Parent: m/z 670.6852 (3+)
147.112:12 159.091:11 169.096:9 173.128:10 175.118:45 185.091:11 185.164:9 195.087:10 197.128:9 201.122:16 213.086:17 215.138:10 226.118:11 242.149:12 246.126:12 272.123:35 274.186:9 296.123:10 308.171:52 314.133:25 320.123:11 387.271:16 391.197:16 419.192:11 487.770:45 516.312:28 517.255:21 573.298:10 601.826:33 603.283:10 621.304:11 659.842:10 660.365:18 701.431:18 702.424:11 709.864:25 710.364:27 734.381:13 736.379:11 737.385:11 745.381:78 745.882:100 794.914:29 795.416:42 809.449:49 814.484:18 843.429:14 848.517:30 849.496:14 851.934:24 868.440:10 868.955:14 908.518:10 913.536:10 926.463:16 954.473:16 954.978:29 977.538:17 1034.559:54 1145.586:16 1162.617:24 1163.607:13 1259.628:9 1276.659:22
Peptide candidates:
- LGHPDTLNQGEFK[+57.0215]ELVR - high
PTMs: carbamidomethylation on K13 | Share of listed intensity explained: 33% | Cleavages seen: 10 of 16 | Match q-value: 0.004 | Protein match: Protein S100-A9 (S100A9, P06702) | Protein positions: 26-42 | Organism: Homo sapiens | Order not shown by the fragments: L1-H3, P4-L7, E11-F12
Assignments: 175.118 is y1 +R; 274.186 is y2 +V; 387.271 is y3 +L; 516.312 is y4 +E; 701.431 is y5 +K[+57.0215]; 977.538 is y7 +EF; 1034.559 is y8 +G; 1162.617 is y9 +Q; 1276.659 is y10 +N; 851.934 is y14²⁺; 308.171 is b3 +LGH; 734.381 is b7; 517.255 is b10²⁺ +NQG; 1145.586 is y9-NH3; 573.298 is y9-NH3²⁺; 1259.628 is y10-NH3; 737.385 is y12-NH3²⁺; 843.429 is y14-NH3²⁺; 603.283 is b6-H2O; 296.123 is int PDT-H2O; 314.133 is int PDT

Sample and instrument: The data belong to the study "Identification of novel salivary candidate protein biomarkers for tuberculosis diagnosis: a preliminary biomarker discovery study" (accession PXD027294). Sample source (organism): Homo sapiens. Digested with trypsin. The mass spectrometer used was Q Exactive, with HCD as the fragmentation method.